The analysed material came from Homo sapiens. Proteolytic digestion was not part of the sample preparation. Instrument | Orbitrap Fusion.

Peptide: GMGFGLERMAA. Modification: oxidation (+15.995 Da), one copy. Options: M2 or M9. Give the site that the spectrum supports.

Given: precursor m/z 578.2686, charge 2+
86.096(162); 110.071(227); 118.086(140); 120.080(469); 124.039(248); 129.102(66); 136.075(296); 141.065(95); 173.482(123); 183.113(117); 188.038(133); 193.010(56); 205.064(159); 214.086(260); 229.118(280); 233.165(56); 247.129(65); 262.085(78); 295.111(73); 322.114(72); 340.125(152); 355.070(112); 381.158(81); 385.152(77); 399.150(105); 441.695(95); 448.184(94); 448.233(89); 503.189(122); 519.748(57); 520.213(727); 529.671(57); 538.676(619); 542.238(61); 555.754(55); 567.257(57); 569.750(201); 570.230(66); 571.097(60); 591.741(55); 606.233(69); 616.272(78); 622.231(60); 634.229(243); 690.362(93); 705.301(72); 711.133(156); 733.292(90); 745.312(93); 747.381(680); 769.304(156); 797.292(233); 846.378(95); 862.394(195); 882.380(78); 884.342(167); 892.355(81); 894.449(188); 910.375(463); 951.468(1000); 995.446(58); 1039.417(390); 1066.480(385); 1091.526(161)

Modification at M2 explains y7 at 747.381, y8 at 894.449 and y9 at 951.468; modification at M9 does not. The position is M2, as in GM[Oxidation]GFGLERMAA.

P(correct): 99%
Peak annotations:
* 86.096 = immonium L/I
* 120.080 = immonium F
* 141.065 = b2-CH4SO
* 205.064 = b2
* 262.085 = b3
* 448.233 = y4
* 569.750 = precursor-NH3++
* 690.362 = y6
* 747.381 = y7
* 894.449 = y8
* 951.468 = y9
* 995.446 = b9
* 1066.480 = b10
Likely interfering peptide: FM[Oxidation]SDHYLEV [z=2] - y1 118.086, y2 247.129, b2 295.111, b5 634.229, b6 797.292, y7 862.394, b7 910.375, b8 1039.417